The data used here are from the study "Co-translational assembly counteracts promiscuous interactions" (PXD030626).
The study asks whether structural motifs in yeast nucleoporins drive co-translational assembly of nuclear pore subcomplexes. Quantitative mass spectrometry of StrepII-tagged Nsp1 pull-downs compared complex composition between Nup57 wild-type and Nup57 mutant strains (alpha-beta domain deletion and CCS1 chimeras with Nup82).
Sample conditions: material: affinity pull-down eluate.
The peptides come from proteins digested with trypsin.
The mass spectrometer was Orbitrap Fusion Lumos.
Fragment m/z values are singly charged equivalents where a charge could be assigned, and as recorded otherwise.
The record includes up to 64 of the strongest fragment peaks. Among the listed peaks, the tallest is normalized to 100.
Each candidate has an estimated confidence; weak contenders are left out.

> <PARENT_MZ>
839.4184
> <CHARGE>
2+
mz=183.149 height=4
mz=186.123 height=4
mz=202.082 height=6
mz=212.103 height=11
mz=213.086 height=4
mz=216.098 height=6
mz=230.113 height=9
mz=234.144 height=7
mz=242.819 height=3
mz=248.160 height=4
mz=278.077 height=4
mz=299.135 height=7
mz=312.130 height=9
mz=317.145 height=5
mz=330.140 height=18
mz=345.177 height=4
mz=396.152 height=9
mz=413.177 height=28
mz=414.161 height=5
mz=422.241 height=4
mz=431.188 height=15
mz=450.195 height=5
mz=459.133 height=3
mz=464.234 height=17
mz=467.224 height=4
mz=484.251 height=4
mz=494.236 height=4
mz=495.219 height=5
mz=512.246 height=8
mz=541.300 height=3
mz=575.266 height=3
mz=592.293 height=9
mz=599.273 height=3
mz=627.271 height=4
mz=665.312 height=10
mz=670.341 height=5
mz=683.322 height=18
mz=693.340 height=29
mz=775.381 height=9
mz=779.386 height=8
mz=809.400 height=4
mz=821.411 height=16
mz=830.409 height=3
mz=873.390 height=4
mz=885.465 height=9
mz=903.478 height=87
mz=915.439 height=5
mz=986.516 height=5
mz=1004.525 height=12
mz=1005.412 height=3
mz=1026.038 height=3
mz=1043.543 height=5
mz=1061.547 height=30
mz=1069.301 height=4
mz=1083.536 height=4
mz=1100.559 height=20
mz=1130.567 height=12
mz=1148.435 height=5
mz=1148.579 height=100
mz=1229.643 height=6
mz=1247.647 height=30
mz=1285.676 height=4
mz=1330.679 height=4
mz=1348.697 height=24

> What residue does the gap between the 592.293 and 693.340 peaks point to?
The spacing comes out at 101.047. That corresponds to threonine (T), residue mass 101.048.

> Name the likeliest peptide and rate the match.
NSQTVSGTPITQTESK (near certain)

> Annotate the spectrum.
202.082  b2
212.103  int. QT-18
216.098  int. SQ
230.113  int. QT
234.144  y2
299.135  int. SQT-18
312.130  b3-18
317.145  int. SQT
330.140  b3
345.177  y3-18
413.177  b4-18
414.161  b4-17
431.188  b4
464.234  y4
512.246  b5-18
541.300  int. PITQT
575.266  y5-17
592.293  y5
599.273  b6-18
670.341  int. PITQTE
693.340  y6
830.409  precursor-18^2
885.465  y8-18
903.478  y8
986.516  y9-18
1004.525  y9
1043.543  y10-18
1061.547  y10
1130.567  y11-18
1148.579  y11
1229.643  y12-18
1247.647  y12
1330.679  y13-18
1348.697  y13

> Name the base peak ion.
Ion y11 is the peak at m/z 1148.579: the last 11 residues (SGTPITQTESK), charge 1+.